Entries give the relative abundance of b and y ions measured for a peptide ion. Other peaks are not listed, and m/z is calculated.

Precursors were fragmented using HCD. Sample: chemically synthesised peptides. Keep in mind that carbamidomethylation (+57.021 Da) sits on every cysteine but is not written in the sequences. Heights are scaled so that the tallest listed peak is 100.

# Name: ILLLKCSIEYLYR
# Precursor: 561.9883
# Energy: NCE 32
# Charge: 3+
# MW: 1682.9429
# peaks
175.119;51.0 = y1
227.175;92.0 = b2
338.182;42.0 = y2
340.259;21.0 = b3
451.266;35.0 = y3
614.330;84.0 = y4
616.311;90.0 = y9(2+)
672.853;44.0 = y10(2+)
729.395;74.0 = y11(2+)
743.372;91.0 = y5
785.937;41.0 = y12(2+)
828.501;18.0 = b7
856.456;19.0 = y6
943.488;49.0 = y7
1103.519;100.0 = y8
1231.614;21.0 = y9
//

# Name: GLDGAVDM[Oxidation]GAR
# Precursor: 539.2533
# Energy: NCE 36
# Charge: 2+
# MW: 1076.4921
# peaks
171.113;100.0 = b2
175.119;24.6 = y1
246.156;3.1 = y2
286.140;29.2 = b3
303.178;20.0 = y3
332.658;9.2 = y6(2+)
343.161;12.3 = b4
414.198;7.7 = b5
450.213;56.9 = y4
513.267;1.5 = b6
565.240;96.9 = y5
664.308;84.6 = y6
735.345;20.0 = y7
792.367;56.9 = y8
907.394;67.7 = y9
//

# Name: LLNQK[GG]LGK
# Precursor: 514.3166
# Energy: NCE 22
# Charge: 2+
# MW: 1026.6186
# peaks
147.113;9.0 = y1
204.134;16.0 = y2
227.175;37.0 = b2
317.218;8.0 = y3
341.218;4.0 = b3
401.233;34.0 = y6(2+)
457.775;28.0 = y7(2+)
469.277;3.0 = b4
559.356;12.0 = y4
687.415;11.0 = y5
711.415;5.0 = b5
801.458;100.0 = y6
824.499;14.0 = b6
881.520;7.0 = b7
914.542;11.0 = y7
//

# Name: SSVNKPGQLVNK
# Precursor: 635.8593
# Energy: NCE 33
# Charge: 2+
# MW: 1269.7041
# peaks
147.113;12.0 = y1
175.071;16.0 = b2
261.156;34.0 = y2
274.140;5.0 = b3
360.224;9.0 = y3
388.183;7.0 = b4
442.272;5.0 = y8(2+)
473.308;5.0 = y4
516.278;4.0 = b5
548.827;5.0 = y10(2+)
592.343;5.0 = y11(2+)
601.367;3.0 = y5
658.388;8.0 = y6
755.441;100.0 = y7
798.410;9.0 = b8
883.536;17.0 = y8
911.495;10.0 = b9
997.579;26.0 = y9
1010.563;7.0 = b10
1124.606;5.0 = b11
//

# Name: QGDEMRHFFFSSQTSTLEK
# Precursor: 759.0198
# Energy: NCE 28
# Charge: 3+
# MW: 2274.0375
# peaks
147.113;30.0 = y1
186.087;4.0 = b2
276.155;23.0 = y2
301.114;5.0 = b3
389.239;12.0 = y3
427.682;23.0 = b7(2+)
490.287;10.0 = y4
501.217;48.0 = b8(2+)
574.751;52.0 = b9(2+)
577.319;22.0 = y5
648.285;29.0 = b10(2+)
678.367;40.0 = y6
691.801;11.0 = b11(2+)
711.351;3.0 = y12(2+)
717.298;9.0 = b6
735.317;12.0 = b12(2+)
799.346;9.0 = b13(2+)
806.425;22.0 = y7
854.357;28.0 = b7
893.457;52.0 = y8
923.451;13.0 = y15(2+)
943.910;5.0 = b16(2+)
980.490;100.0 = y9
987.973;15.0 = y16(2+)
1000.452;5.0 = b17(2+)
1001.426;8.0 = b8
1045.486;11.0 = y17(2+)
1064.973;5.0 = b18(2+)
1073.997;20.0 = y18(2+)
1127.558;70.0 = y10
1148.494;4.0 = b9
1274.626;28.0 = y11
1421.695;4.0 = y12
//

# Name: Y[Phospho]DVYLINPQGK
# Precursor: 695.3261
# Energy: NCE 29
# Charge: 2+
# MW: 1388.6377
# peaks
147.113;24.0 = y1
204.134;18.0 = y2
332.193;8.0 = y3
359.064;47.0 = b2
429.246;100.0 = y4
458.132;52.0 = b3
543.289;88.0 = y5
621.196;20.0 = b4
656.373;72.0 = y6
734.280;16.0 = b5
769.457;80.0 = y7
932.520;89.0 = y8
1031.588;6.0 = y9
//